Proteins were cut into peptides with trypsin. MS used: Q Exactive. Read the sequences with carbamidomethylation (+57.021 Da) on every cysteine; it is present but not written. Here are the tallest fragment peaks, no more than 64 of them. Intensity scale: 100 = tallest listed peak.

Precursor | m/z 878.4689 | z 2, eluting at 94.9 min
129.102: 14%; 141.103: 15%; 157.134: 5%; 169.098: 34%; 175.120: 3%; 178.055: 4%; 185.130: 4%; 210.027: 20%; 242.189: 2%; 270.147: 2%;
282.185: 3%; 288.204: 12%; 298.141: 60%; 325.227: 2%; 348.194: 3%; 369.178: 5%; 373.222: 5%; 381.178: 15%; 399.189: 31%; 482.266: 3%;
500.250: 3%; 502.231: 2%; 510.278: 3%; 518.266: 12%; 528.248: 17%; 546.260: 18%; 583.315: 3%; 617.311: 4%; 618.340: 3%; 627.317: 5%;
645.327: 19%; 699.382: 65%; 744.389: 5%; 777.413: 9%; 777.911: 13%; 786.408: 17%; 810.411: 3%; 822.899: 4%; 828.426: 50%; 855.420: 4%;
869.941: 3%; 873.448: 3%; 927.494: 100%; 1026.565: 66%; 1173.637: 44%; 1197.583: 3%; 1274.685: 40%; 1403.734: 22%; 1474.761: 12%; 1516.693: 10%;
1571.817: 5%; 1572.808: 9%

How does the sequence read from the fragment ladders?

Since the precursor at m/z 878.4689 has charge 2+, its neutral mass is 1754.923 Da.

The y series is read from the C-terminus and starts from water plus a proton (19.018):
y1 175.120: +156.102 = R
y2 288.204: +113.084 = L/I
y? 699.382: +411.178 = a stretch of undetermined residues
y? 828.426: +129.044 = E
y? 927.494: +99.068 = V
y? 1026.565: +99.071 = V
y? 1173.637: +147.072 = F
y? 1274.685: +101.048 = T
y? 1403.734: +129.049 = E
y? 1474.761: +71.027 = A
y? 1571.817: +97.056 = P
The gap from the last y ion to the whole peptide (MH+) is 184.11, which corresponds to possibly A + L/I

b ions, from the N-terminus, starting at a proton (1.007):
b2 185.130: +184.123 = possibly A + L/I
b3 282.185: +97.055 = P
b5 482.266: +200.081 = possibly A + E
b6 583.315: +101.049 = T

Sequence with mass gaps: {184.123}PAETFVVE{411.178}LR. I and L are not distinguished.

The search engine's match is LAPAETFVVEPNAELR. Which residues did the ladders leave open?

LA weighs 184.121, for the gap of 184.123.
PNAE weighs 411.175, for the gap of 411.178.
Its calculated mass is 1754.920 Da, and the precursor gives 1754.923.

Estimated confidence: secure, 99%
Annotated peaks: y1 = 175.120, y2 = 288.204, y6 = 699.382, y7 = 828.426, y8 = 927.494, y9 = 1026.565, y10 = 1173.637, y11 = 1274.685, y12 = 1403.734, y13 = 1474.761, y14 = 1571.817, y14++ = 786.408, b2 = 185.130, b3 = 282.185, b5 = 482.266, b6 = 583.315, y7-H2O = 810.411, y14-H2O++ = 777.413, y14-NH3++ = 777.911, a2 = 157.134, int AP-CO = 141.103, int AP = 169.098, int PAE = 298.141, int TFV = 348.194, int APAE = 369.178, int PAET = 399.189, int PAETF = 546.260, int PAETFV = 645.327, y14 isotope = 1572.808